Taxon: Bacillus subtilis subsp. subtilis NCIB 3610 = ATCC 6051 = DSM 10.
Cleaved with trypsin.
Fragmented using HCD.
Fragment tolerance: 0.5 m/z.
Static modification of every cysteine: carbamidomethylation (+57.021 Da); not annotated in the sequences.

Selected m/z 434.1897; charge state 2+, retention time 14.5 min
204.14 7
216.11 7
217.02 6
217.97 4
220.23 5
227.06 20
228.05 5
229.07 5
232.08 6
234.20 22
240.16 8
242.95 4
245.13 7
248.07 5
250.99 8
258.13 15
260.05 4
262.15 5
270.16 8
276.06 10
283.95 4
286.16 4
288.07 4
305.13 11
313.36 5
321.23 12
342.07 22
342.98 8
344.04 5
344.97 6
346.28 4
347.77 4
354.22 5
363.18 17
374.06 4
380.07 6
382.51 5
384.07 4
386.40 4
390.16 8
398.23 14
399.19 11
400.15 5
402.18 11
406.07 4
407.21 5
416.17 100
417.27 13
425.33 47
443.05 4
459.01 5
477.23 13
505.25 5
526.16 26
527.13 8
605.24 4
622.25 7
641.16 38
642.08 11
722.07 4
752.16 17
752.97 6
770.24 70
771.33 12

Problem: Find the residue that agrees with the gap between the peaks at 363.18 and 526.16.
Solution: The gap comes to 162.98. The residue that fits is tyrosine (Y), residue mass 163.06.

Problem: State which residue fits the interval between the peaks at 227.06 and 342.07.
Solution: Here the gap is 115.01, a match for aspartate (D) with its residue mass of 115.03.

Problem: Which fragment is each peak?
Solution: 276.06 -> y2+ +EK, 363.18 -> y3+ +S, 526.16 -> y4+ +Y, 641.16 -> y5+ +D, 321.23 -> y5++, 770.24 -> y6+ +E, 227.06 -> b2+ +PE, 342.07 -> b3+ +D, 505.25 -> b4+ +Y, 258.13 -> y2-H2O+, 425.33 -> p-H2O++, 527.13 -> y4+ isotope, 642.08 -> y5+ isotope, 771.33 -> y6+ isotope

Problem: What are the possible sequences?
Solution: PEDYSEK, probability 0.99

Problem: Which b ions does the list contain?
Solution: b2, b3 and b4.

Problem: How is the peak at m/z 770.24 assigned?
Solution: Ion: y6+. m/z: 770.24. Corresponds to the last 6 residues (EDYSEK), charge 1+.